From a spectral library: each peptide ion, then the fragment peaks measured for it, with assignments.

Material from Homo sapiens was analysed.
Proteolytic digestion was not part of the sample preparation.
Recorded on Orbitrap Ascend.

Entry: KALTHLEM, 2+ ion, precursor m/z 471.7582
110.07	12	immonium H
120.08	5	?
129.10	34	?
132.10	16	?
133.09	5	?
136.08	14	?
143.12	5	?
150.06	5	y1
157.13	5	?
165.05	5	?
169.13	5	?
173.08	4	?
173.13	7	?
182.08	5	?
183.11	6	b2-17
183.15	4	?
184.07	41	?
192.10	6	?
201.12	4	?
203.14	9	?
209.06	7	?
209.14	4	?
211.14	4	?
213.09	5	?
215.14	6	?
226.08	14	?
233.15	9	?
237.12	10	?
237.14	5	?
243.11	19	?
243.13	8	?
251.15	4	?
261.09	25	y2-18
262.17	4	?
263.15	11	?
276.17	5	b5^2
280.13	4	?
283.63	4	?
308.12	4	?
329.68	5	?
341.68	5	?
342.18	7	?
352.20	8	?
352.65	4	?
374.72	4	?
383.24	4	?
385.21	5	?
406.24	11	?
412.18	4	?
412.21	40	?
446.24	4	?
453.24	100	?
454.75	10	?
455.25	17	?
467.19	30	?
482.26	6	?
489.28	17	?
508.32	4	?
514.24	20	?
529.24	12	y4
534.30	10	b5-17
536.32	9	?
538.26	6	?
549.21	5	?
551.33	30	b5
561.30	5	?
566.26	12	?
566.31	4	?
594.33	5	?
602.36	57	?
630.29	5	y5
635.28	8	?
659.36	23	?
664.41	23	b6
665.36	15	?
670.37	5	?
682.36	8	?
684.41	5	?
701.43	94	?
702.34	5	?
704.30	16	?
710.36	20	?
722.31	30	?
740.32	5	?
741.40	8	?
743.38	7	y6
776.43	25	b7-17
793.35	7	?
793.46	48	b7
796.40	5	y7-18
811.36	5	?
812.45	6	?
814.41	25	y7
829.50	4	?
839.47	11	?
924.56	20	?
925.48	29	?
929.49	4	?
942.50	63	?
942.58	29	?
Posterior probability: 0.99

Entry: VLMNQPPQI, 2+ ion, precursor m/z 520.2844
110.07	4	?
115.09	3	?
119.05	3	?
120.08	24	?
127.09	3	?
129.10	18	?
132.10	9	y1
133.09	23	?
136.06	6	?
136.08	24	?
149.04	35	?
150.04	6	?
157.13	4	?
165.05	5	?
166.09	5	?
169.13	3	?
173.13	5	?
177.11	7	?
182.08	9	?
185.16	26	a2
187.11	6	?
195.11	8	?
197.13	7	?
199.18	3	?
207.11	3	?
212.14	11	?
213.16	11	b2
219.13	4	?
219.19	3	?
221.08	11	?
221.14	3	?
223.06	3	?
226.12	9	?
233.16	4	?
242.15	9	y2-18
243.11	6	?
243.13	6	y2-17
246.09	5	?
249.16	14	?
251.08	4	?
263.12	3	?
268.17	3	?
278.16	3	?
279.07	6	?
281.05	70	?
281.07	5	?
283.17	3	?
300.06	23	?
323.17	19	int(QPP)
327.20	3	?
327.97	4	?
340.19	5	y3-17
341.02	6	?
341.18	3	?
344.20	4	b3
344.98	8	?
357.12	3	?
357.21	11	y3
359.03	3	?
359.18	4	int(LMN)
361.21	3	?
374.15	10	int(MNQ)
415.04	11	?
416.04	39	?
437.24	6	y4-17
438.70	6	?
454.18	3	?
454.27	100	y4
454.75	4	?
458.24	5	b4
473.22	4	?
475.27	5	?
485.31	4	?
487.23	4	int(LMNQ)
503.31	29	?
504.11	3	?
510.77	3	?
512.25	3	?
563.10	89	?
569.28	8	b5-17
586.30	30	b5
597.12	29	?
598.34	7	?
661.35	3	?
666.33	4	b6-17
667.36	8	?
683.03	10	?
683.36	14	b6
690.95	14	?
719.05	6	?
761.41	10	?
762.42	17	?
781.42	4	?
825.47	4	?
876.50	3	?
891.44	6	b8-17
908.47	9	b8
971.62	7	?
1039.59	65	?
1229.56	15	?
Posterior probability: 0.99